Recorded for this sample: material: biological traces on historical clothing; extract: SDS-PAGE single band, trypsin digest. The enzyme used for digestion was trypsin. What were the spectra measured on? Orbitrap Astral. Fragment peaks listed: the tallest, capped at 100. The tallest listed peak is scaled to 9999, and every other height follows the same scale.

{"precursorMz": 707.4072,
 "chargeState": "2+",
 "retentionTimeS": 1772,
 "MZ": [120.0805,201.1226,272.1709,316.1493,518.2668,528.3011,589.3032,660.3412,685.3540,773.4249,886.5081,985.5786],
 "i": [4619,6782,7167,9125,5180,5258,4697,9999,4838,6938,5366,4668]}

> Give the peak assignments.
y5 518.2668
y6 +A 589.3032
y7 +A 660.3412
y8 +L 773.4249
y9 +I 886.5081
y10 +V 985.5786
b2 +SL 201.1226
b3 +D 316.1493
b5 +IV 528.3011

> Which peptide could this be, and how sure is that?
SLDIVILAAGQGTR (prob. 0.99)

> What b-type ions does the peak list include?
b2, b3 and b5.

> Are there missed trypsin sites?
No missed cleavages.

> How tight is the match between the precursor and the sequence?
theoretical_mz=707.4066; error=+0.8 ppm.